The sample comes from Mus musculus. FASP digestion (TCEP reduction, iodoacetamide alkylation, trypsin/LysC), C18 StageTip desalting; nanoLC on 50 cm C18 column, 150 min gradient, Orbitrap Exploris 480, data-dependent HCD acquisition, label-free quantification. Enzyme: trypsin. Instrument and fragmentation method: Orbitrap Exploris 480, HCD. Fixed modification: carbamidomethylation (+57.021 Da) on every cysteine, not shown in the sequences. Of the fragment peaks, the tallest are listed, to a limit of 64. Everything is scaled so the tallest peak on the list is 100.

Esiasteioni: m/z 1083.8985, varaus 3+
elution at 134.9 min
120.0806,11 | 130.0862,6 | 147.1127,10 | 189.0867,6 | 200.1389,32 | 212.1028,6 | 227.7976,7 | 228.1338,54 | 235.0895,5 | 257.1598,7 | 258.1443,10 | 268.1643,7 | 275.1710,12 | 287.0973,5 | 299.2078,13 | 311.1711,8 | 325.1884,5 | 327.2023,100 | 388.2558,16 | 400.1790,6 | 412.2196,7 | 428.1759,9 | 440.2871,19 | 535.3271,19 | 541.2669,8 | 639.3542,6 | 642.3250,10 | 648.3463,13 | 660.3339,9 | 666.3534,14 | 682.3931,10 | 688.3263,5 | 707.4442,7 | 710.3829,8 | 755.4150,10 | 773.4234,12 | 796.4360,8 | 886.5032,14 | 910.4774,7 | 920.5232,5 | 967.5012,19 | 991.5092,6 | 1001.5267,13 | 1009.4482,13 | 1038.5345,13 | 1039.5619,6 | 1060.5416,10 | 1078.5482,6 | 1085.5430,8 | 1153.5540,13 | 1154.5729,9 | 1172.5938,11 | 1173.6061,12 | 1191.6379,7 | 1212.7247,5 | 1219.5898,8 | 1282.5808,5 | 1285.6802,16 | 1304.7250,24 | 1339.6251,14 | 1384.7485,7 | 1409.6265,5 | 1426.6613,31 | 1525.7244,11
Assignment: NLVLPGIGSFTIIDGNLVSGEDAGNNFFLQK
Est. probability: 99%
Formula: C147H229N37O46 | Mass error: +0.6 ppm | Explained intensity: 60% | Cleavages seen: 17 of 30 | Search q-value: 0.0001 | From protein: NEDD8-activating enzyme E1 regulatory subunit (Nae1, Q8VBW6) | Order not shown by the fragments: N1-L2, P5-I7, G8-L17, G20-E21
Assignments: y(1) at 147.1127, y(2) at 275.1710, y(3) at 388.2558, y(4) at 535.3271, y(4)++ at 268.1643, y(5) at 682.3931, y(6) at 796.4360, y(7) at 910.4774, y(8) at 967.5012, y(9) at 1038.5345, y(10) at 1153.5540, y(12) at 1339.6251, y(13) at 1426.6613, y(14) at 1525.7244, b(2) at 228.1338, b(3) at 327.2023, b(4) at 440.2871, b(7) at 707.4442, y(1)-NH3 at 130.0862, y(2)-H2O at 257.1598, y(2)-NH3 at 258.1443, y(13)-NH3 at 1409.6265, a(2) at 200.1389, a(3) at 299.2078, internal DGN at 287.0973, internal PGIG at 325.1884, internal IDGN at 400.1790, internal PGIGS at 412.2196, imm F at 120.0806